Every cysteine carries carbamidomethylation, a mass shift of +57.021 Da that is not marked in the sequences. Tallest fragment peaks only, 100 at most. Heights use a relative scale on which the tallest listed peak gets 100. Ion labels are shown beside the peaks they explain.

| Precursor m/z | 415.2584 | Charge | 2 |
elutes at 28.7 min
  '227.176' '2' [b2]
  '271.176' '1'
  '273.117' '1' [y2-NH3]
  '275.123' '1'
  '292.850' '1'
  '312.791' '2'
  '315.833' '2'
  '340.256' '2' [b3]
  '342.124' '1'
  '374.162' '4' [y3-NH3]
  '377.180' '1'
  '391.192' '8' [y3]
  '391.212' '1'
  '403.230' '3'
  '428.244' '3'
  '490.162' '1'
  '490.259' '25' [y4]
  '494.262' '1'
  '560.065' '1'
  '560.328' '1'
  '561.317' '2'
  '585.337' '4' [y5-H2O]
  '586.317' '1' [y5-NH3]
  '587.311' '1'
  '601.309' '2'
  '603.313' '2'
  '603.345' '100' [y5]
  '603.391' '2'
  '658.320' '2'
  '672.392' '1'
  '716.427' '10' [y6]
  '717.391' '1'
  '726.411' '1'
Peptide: LILVTDR
Certainty: firm
Modifications: none
Chemical formula: C37H68N10O11
Calculated mass: 828.5069 Da
Error: -5.6 ppm
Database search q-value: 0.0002
From protein: Acyl-acyl carrier protein synthetase (CCNA_01807, A0A0H3C7G6)
Location: 455-461
Residues the ladder does not order: T5-R7

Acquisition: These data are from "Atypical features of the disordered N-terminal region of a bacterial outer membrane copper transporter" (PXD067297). The sample is from Caulobacter vibrioides NA1000. Experimental condition: strain: NA1000; medium: PYE. Proteins were subjected to digestion with trypsin. The instrument in this experiment was timsTOF Pro.